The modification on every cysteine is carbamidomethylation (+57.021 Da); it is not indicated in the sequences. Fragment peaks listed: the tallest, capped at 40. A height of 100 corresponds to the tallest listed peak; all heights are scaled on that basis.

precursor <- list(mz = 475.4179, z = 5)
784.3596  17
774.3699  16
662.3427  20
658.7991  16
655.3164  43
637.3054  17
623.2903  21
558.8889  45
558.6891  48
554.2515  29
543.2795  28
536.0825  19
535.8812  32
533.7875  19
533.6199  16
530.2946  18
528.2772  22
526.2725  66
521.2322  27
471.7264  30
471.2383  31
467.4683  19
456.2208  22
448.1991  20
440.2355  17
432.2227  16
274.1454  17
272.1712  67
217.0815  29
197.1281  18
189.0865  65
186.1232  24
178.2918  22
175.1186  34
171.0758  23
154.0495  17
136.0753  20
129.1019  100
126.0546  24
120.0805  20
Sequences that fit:
1. SEGKEDVDKMQVDQEEGGHQK (about even)
Observed mass: 2372.053 Da
Peak assignments: 129.1019 (y1-H2O), 189.0865 (a2), 217.0815 (b2), 448.1991 (y8-NH3 2+), 526.2725 (y5), 637.3054 (y6-H2O), 655.3164 (y6), 784.3596 (y7)

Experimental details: Taxonomy: Mus musculus. Experimental condition: material: chromatoid body from testis; genotype: control (Smg6 floxed, Ngn3-Cre negative); extract: DDX4 immunoprecipitation (chromatoid body isolation). The digesting enzyme was trypsin. The instrument was LTQ Orbitrap Elite, and the fragmentation method was HCD.